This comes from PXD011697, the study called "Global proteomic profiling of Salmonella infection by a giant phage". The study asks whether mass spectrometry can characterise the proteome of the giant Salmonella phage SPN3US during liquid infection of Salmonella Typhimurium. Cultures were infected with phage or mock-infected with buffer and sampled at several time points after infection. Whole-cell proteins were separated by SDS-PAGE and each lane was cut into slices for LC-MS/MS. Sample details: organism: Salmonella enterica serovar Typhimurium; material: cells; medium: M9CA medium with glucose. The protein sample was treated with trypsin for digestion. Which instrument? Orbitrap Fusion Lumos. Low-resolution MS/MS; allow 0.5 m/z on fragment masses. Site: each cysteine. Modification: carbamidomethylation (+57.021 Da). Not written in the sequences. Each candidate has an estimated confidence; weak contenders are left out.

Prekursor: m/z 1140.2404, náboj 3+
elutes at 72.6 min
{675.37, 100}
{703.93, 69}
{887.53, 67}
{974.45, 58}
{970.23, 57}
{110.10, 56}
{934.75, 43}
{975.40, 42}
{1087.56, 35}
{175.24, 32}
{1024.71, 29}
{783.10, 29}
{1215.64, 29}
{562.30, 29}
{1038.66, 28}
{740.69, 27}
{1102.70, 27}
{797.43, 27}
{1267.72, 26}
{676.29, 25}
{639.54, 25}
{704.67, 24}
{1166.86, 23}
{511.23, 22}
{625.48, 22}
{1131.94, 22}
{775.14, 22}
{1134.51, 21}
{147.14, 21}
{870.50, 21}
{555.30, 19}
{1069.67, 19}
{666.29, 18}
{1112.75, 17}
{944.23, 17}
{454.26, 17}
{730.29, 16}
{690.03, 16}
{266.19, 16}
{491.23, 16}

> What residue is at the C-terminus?
The residue is arginine (R).

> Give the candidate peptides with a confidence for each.
- RLALTPMGTQAHEWFQAHQQISPDLATSQR (prob. 0.99)

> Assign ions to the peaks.
H immonium = 110.10 | y1 = 175.24 | b4 = 454.26 | y4 = 491.23 | b5 = 555.30 | y5 = 562.30 | b12 2+ = 639.54 | y6 = 675.37 | y6 isotope = 676.29 | b13 2+ = 703.93 | b15 2+ or y8-NH3 = 870.50 | y8 = 887.53 | b16 2+ = 934.75 | b17 2+ = 970.23 | y9 = 974.45 | y9 isotope = 975.40 | b18 2+ = 1038.66 | b10 = 1069.67 | y10 = 1087.56 | b19 2+ = 1102.70 | precursor-H2O 3+ = 1134.51 | b20 2+ or y20-H2O 2+ = 1166.86 | y11 = 1215.64